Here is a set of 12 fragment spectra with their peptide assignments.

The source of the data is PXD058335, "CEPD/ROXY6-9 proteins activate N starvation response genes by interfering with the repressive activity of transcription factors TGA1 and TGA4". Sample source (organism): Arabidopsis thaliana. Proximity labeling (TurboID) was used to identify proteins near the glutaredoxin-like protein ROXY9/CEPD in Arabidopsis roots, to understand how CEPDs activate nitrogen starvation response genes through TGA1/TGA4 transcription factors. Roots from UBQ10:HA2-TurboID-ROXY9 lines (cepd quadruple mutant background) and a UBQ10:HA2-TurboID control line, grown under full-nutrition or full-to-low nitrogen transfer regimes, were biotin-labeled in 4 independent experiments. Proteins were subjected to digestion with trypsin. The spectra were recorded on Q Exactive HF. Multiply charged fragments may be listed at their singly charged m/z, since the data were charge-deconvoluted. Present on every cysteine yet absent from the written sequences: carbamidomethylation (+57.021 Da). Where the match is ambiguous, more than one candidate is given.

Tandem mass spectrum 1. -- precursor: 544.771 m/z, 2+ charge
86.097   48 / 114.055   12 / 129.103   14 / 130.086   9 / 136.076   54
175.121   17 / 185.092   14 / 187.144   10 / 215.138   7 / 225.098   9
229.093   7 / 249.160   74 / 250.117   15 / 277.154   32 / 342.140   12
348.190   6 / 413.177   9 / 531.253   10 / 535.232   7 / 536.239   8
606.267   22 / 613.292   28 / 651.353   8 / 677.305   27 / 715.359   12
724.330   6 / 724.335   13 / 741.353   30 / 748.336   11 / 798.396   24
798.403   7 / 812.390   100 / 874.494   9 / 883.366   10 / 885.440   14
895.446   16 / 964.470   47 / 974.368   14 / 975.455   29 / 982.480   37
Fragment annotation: {"175.12": "y1", "613.29": "y5", "741.35": "y6", "812.39": "y7", "975.46": "y8", "277.15": "b2", "348.19": "b3", "724.33": "y6-NH3", "249.16": "a2", "86.10": "imm(L/I)", "136.08": "imm(Y)"}
Best hit: IYAQSSTYR
Confidence in the match: 99%
Also possible: none
Explained intensity: 51%
Order not fixed by the main ion series: S5-Y8

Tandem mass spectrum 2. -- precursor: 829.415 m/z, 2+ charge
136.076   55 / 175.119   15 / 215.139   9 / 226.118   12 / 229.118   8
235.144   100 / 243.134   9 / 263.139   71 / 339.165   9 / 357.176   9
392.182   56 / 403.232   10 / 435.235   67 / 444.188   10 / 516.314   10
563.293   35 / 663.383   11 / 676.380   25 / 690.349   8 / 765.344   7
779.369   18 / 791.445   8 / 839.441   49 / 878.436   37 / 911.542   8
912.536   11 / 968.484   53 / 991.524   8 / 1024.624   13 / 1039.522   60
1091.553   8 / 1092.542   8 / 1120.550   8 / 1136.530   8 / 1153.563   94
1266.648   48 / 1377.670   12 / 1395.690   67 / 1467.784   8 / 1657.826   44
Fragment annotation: {"175.12": "y1", "435.24": "y3", "563.29": "y4", "676.38": "y5", "839.44": "y6", "968.48": "y7", "1039.52": "y8", "1153.56": "y9", "1266.65": "y10", "1395.69": "y11", "263.14": "b2", "392.18": "b3", "690.35": "b6", "1136.53": "y9-NH3", "1377.67": "y11-H2O", "235.14": "a2", "1657.83": "p", "215.14": "int. EL-CO", "226.12": "int. QP", "229.12": "int. VE", "243.13": "int. EL", "339.17": "int. ELN-H2O", "357.18": "int. ELN", "136.08": "imm(Y)"}
Best hit: YVELNAEYIQPYR
Confidence in the match: 99%
Also possible: none
Explained intensity: 83%
Order not fixed by the main ion series: Y1-V2, P11-Y12

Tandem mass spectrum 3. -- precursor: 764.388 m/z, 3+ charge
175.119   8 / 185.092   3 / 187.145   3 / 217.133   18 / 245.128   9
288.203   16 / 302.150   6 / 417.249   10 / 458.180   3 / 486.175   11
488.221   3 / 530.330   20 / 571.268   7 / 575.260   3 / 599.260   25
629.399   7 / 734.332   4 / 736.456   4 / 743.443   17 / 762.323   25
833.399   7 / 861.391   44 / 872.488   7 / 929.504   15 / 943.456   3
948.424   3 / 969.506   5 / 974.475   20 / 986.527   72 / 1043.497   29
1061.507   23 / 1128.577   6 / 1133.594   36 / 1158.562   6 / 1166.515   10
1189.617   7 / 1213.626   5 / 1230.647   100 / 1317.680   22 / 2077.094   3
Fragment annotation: {"175.12": "y1", "288.20": "y2", "417.25": "y3", "530.33": "y4", "629.40": "y5", "743.44": "y6", "872.49": "y7", "929.50": "y8", "986.53": "y9", "1133.59": "y10", "1230.65": "y11", "1317.68": "y12", "486.18": "b4", "599.26": "b5", "762.32": "b6", "861.39": "b7", "974.48": "b8", "1061.51": "b9", "1158.56": "b10", "969.51": "y9-NH3", "1213.63": "y11-NH3", "1043.50": "b9-H2O", "458.18": "a4", "571.27": "a5", "734.33": "a6", "833.40": "a7", "185.09": "int. SP", "217.13": "int. PF-CO", "245.13": "int. PF", "302.15": "int. PFG"}
Best hit: STCHIYVLSPFGGENVLEIR
Confidence in the match: 99%
Also possible: none
Explained intensity: 93%
Order not fixed by the main ion series: S1-H4

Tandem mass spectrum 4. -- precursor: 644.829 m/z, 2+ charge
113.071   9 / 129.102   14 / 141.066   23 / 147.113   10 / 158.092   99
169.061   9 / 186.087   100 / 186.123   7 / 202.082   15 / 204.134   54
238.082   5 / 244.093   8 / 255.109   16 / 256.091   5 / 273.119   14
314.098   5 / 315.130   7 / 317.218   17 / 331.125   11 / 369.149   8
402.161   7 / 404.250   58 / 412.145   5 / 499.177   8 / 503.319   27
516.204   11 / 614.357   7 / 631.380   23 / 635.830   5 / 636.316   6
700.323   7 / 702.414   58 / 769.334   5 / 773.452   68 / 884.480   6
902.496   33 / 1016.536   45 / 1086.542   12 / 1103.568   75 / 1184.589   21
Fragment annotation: {"147.11": "y1", "204.13": "y2", "317.22": "y3", "404.25": "y4", "503.32": "y5", "631.38": "y6", "702.41": "y7", "773.45": "y8", "902.50": "y9", "1016.54": "y10", "1103.57": "y11", "186.09": "b2", "273.12": "b3", "516.20": "b5", "129.10": "y1-H2O", "186.12": "y2-H2O", "614.36": "y6-NH3", "884.48": "y9-H2O", "1086.54": "y11-NH3", "169.06": "b2-NH3", "255.11": "b3-H2O", "256.09": "b3-NH3", "369.15": "b4-H2O", "499.18": "b5-NH3", "158.09": "a2", "636.32": "p-NH3++", "202.08": "int. SN", "244.09": "int. NE", "315.13": "int. NEA", "331.13": "int. SNE", "402.16": "int. ASNE"}
Best hit: NASNEAAQVSIGK
Confidence in the match: 99%
Also possible: none
Explained intensity: 91%
Order not fixed by the main ion series: N1-A2

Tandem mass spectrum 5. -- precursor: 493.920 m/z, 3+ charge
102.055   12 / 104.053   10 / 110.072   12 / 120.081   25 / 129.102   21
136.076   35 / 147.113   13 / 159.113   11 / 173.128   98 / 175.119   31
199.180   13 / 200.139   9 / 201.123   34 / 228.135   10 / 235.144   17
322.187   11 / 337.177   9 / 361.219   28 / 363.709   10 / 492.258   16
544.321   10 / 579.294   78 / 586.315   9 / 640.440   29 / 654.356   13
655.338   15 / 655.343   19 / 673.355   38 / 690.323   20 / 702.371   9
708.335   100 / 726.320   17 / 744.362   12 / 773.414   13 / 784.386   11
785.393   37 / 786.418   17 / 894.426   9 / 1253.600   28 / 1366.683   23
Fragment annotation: {"175.12": "y1", "361.22": "y3", "492.26": "y4", "579.29": "y5", "708.34": "y6", "894.43": "y8", "586.32": "b5", "673.36": "b6", "337.18": "b6++", "690.32": "y6-H2O", "655.34": "b6-H2O", "102.06": "imm(E)", "104.05": "imm(M)"}
Best hit: DKTLQSVESMSVR
Confidence in the match: 99%
Also possible: none
Explained intensity: 41%
Order not fixed by the main ion series: D1-Q5, S11-V12

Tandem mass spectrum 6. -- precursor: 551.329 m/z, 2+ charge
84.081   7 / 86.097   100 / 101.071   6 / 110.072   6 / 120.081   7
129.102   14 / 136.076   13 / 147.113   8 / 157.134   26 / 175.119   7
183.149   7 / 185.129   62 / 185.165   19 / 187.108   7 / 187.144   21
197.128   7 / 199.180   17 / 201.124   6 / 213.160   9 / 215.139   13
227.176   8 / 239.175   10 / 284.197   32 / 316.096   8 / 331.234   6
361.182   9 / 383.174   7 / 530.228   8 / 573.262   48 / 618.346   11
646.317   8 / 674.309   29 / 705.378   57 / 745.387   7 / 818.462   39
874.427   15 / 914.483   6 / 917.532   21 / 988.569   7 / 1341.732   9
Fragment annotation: {"147.11": "y1", "331.23": "y3", "618.35": "y6", "705.38": "y7", "818.46": "y8", "917.53": "y9", "988.57": "y10", "185.13": "b2", "284.20": "b3", "129.10": "y1-H2O", "201.12": "y2-NH3", "157.13": "a2", "185.17": "int. VI-CO", "213.16": "int. VI", "84.08": "imm(K-NH3)", "86.10": "imm(L/I)"}
Best hit: LAVISSAELAK
Confidence in the match: 99%
Also possible: none
Explained intensity: 60%
Order not fixed by the main ion series: S6-E8, L9-A10

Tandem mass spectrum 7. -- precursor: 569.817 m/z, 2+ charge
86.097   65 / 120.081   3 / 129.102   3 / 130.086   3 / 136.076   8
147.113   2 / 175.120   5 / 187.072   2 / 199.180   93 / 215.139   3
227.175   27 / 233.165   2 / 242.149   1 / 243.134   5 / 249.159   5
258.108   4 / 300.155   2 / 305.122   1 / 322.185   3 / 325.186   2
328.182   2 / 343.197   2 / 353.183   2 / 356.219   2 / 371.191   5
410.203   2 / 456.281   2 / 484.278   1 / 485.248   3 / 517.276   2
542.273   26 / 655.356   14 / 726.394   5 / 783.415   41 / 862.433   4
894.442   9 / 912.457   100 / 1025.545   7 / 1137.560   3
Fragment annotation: {"175.12": "y1", "322.19": "y2", "485.25": "y3", "542.27": "y4", "655.36": "y5", "328.18": "y5++", "726.39": "y6", "783.42": "y7", "912.46": "y8", "1025.55": "y9", "227.18": "b2", "356.22": "b3", "484.28": "b5", "894.44": "y8-H2O", "199.18": "a2", "456.28": "a5", "187.07": "int. EG", "215.14": "int. IE-CO", "242.15": "int. GAL", "243.13": "int. IE", "258.11": "int. EGA", "300.16": "int. IEG", "371.19": "int. IEGA", "86.10": "imm(L/I)", "120.08": "imm(F)", "136.08": "imm(Y)"}
Best hit: LIEGALGYFR
Confidence in the match: 99%
Also possible: none
Explained intensity: 93%
Order not fixed by the main ion series: none

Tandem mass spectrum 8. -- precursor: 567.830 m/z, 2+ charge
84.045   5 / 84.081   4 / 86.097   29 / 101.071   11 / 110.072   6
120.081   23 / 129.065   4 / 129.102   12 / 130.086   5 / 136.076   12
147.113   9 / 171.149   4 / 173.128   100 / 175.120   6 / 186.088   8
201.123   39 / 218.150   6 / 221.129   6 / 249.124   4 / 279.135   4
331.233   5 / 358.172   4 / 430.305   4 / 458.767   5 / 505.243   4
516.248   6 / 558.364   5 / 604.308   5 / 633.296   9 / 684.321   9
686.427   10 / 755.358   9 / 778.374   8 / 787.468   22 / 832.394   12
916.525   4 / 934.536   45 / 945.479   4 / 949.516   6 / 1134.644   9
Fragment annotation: {"147.11": "y1", "218.15": "y2", "331.23": "y3", "430.31": "y4", "558.36": "y5", "686.43": "y6", "787.47": "y7", "934.54": "y8", "201.12": "b2", "129.10": "y1-H2O", "130.09": "y1-NH3", "916.53": "y8-H2O", "458.77": "y8-H2O++", "173.13": "a2", "221.13": "int. FT-CO", "249.12": "int. FT", "358.17": "int. TQQ", "505.24": "int. FTQQ", "84.05": "imm(Q-NH3)", "84.08": "imm(K-NH3)", "86.10": "imm(L/I)", "101.07": "imm(Q)", "120.08": "imm(F)"}
Best hit: TVFTQQVLAK
Confidence in the match: 99%
Also possible: none
Explained intensity: 75%
Order not fixed by the main ion series: T1-V2

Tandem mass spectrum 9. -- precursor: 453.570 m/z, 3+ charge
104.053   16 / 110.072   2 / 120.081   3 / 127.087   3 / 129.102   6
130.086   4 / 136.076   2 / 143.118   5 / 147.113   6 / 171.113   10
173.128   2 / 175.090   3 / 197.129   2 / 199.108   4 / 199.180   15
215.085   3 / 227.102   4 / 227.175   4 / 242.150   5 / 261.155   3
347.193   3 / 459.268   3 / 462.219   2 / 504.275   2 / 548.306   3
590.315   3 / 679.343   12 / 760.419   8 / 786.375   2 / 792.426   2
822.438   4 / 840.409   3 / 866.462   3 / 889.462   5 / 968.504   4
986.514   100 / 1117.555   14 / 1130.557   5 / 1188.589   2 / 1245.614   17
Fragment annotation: {"147.11": "y1", "347.19": "y3", "462.22": "y4", "590.32": "y5", "760.42": "y7", "889.46": "y8", "986.51": "y9", "1117.56": "y10", "1188.59": "y11", "1245.61": "y12", "171.11": "b2", "242.15": "b3", "129.10": "y1-H2O", "130.09": "y1-NH3", "968.50": "y9-H2O", "143.12": "a2", "199.11": "int. PE-CO", "227.10": "int. PE", "104.05": "imm(M)"}
Best hit: LGAMPEGLKDAEK
Confidence in the match: 99%
Also possible: none
Explained intensity: 73%
Order not fixed by the main ion series: G7-L8, A11-E12

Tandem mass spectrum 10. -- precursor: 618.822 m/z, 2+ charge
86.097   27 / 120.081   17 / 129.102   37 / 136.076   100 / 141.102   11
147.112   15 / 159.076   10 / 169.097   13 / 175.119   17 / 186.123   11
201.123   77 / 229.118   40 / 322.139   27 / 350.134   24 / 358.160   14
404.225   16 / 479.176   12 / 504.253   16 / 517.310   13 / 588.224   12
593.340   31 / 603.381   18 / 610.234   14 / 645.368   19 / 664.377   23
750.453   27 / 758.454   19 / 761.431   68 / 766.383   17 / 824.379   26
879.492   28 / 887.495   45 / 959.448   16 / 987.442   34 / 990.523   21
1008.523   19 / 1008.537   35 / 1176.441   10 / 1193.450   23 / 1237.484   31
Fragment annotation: {"147.11": "y1", "603.38": "y6", "750.45": "y7", "879.49": "y8", "1008.54": "y9", "229.12": "b2", "358.16": "b3", "129.10": "y1-H2O", "990.52": "y9-H2O", "201.12": "a2", "86.10": "imm(L/I)", "120.08": "imm(F)"}
Best hit: DLEEFGTGLKK
Confidence in the match: 90%
Also possible: none
Explained intensity: 34%
Order not fixed by the main ion series: D1-L2, G6-K10

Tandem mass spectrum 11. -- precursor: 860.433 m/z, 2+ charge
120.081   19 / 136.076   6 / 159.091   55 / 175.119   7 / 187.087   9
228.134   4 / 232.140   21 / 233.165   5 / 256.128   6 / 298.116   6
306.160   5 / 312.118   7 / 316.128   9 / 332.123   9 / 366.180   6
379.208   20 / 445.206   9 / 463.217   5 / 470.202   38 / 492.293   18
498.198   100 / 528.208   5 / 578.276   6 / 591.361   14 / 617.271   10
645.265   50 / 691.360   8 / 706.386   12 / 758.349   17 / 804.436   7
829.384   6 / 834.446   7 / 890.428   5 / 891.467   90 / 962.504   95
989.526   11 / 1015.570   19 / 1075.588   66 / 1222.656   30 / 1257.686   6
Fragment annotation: {"175.12": "y1", "232.14": "y2", "379.21": "y3", "492.29": "y4", "591.36": "y5", "706.39": "y6", "834.45": "y7", "891.47": "y8", "962.50": "y9", "1075.59": "y10", "1222.66": "y11", "312.12": "b3", "498.20": "b4", "645.27": "b5", "758.35": "b6", "829.38": "b7", "470.20": "a4", "617.27": "a5", "298.12": "int. EW-H2O", "316.13": "int. EW", "120.08": "imm(F)", "159.09": "imm(W)"}
Best hit: [Gln->pyro-Glu]-QAEWFLAGQDVLFGR
Confidence in the match: 90%
Also possible: none
Explained intensity: 84%
Order not fixed by the main ion series: Q1-E3

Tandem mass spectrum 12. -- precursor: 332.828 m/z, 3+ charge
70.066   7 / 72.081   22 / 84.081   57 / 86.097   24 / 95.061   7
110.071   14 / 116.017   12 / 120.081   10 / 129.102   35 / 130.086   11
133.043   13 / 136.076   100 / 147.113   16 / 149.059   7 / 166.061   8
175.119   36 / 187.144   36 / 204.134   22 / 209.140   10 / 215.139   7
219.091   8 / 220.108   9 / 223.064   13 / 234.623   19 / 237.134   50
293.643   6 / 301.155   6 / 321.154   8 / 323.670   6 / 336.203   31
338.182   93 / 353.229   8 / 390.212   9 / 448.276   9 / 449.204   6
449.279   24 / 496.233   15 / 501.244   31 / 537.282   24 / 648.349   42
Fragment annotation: {"175.12": "y1", "338.18": "y2", "501.24": "y3", "449.20": "y6++", "237.13": "b2", "336.20": "b3", "496.23": "b4", "321.15": "y2-NH3", "209.14": "a2", "72.08": "imm(V)", "110.07": "imm(H)", "133.04": "imm(C(cam))", "136.08": "imm(Y)"}
Best hit: VHVCYYR
Confidence in the match: 99%
Also possible: none
Explained intensity: 49%
Order not fixed by the main ion series: none